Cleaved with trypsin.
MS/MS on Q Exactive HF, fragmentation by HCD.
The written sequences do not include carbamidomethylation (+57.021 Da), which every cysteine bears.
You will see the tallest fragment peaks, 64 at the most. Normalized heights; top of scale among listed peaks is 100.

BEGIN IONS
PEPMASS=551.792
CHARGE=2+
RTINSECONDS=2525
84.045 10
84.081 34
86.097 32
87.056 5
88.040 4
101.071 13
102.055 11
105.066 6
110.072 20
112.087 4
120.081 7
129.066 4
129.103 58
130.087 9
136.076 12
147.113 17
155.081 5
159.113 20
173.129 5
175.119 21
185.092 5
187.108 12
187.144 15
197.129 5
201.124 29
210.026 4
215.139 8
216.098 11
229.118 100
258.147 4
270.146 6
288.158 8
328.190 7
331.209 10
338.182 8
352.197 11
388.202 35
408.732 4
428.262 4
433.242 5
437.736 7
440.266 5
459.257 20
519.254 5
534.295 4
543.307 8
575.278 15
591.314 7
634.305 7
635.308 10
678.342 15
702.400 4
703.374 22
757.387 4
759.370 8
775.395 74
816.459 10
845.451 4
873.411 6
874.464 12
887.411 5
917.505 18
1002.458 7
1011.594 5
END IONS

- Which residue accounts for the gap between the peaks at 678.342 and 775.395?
  The residue matching the gap of 97.053 is proline (P), residue mass 97.053.

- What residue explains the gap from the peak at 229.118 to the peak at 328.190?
  The peaks are 99.072 apart, matching valine (V) with residue mass 99.068.

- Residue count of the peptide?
  11 residues.

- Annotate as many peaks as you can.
  84.05 imm. E-18 | 84.08 imm. K-17 | 101.07 imm. Q | 102.06 imm. E | 129.10 y1-18 | 130.09 y1-17 | 147.11 y1 | 201.12 a2 | 229.12 b2 | 328.19 b3 | 388.20 y8^2 | 433.24 y4 | 437.74 y9^2 | 591.31 y6 | 678.34 y7 | 775.40 y8 | 874.46 y9

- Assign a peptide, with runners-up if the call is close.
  {"VEVPSSASQAK": "99%"}

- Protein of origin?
  Isoform 2 of 28S rRNA (cytosine-C(5))-methyltransferase (NSUN5, Q96P11-2), residues 425 to 435.

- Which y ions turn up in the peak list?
  y1, y4, y6, y7, y8 and y9.

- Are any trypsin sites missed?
  Count: 0.

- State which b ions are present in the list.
  b2 and b3.